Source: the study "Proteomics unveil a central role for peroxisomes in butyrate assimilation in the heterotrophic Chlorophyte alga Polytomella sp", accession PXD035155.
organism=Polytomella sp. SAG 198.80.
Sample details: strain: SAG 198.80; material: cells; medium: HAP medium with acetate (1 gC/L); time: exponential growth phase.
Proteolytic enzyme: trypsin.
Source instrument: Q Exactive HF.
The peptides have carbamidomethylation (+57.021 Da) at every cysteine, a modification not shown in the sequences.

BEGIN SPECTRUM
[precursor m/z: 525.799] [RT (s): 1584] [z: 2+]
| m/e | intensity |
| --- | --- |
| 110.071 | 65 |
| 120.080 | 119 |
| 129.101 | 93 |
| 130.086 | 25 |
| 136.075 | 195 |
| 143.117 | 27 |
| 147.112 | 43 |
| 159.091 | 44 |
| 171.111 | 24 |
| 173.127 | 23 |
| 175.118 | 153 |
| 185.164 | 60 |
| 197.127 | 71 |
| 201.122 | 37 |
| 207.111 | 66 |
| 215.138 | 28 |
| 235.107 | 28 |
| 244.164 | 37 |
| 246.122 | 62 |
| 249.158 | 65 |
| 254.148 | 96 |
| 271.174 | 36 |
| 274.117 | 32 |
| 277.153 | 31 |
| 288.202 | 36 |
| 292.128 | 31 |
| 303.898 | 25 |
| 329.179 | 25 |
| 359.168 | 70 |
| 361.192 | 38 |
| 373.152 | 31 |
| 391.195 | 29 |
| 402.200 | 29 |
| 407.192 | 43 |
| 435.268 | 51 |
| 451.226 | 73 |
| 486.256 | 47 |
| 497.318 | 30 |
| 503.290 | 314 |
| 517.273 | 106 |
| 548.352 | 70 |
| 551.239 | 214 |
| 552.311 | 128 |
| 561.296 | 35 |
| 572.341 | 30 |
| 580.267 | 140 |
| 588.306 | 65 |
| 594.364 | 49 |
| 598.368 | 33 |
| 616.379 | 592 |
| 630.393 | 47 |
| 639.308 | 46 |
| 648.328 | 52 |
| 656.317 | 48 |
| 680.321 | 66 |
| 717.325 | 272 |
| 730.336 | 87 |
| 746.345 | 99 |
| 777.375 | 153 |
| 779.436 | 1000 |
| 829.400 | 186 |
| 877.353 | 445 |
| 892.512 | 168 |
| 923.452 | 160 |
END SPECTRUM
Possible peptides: {"GTLYLTNIR": "99%"}
Modified residues: none | Formula: C47H79N13O14 | Monoisotopic mass: 1049.5869 Da | Share of listed intensity explained: 43% | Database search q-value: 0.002 | Observed mass: 1049.583 Da | Residues whose order the peaks leave open: G1-T2, T6-N7
Labelled peaks: 779.436 (y6); 616.379 (y5); 503.290 (y4); 136.075 (immonium Y); 892.512 (y7); 175.118 (y1); 254.148 (b3-H2O); 197.127 (int. TL-H2O); 249.158 (int. LY-CO); 244.164 (a3); 288.202 (y2); 271.174 (y2-NH3); 598.368 (y5-H2O); 277.153 (int. LY); 215.138 (int. TL); 329.179 (int. LTN)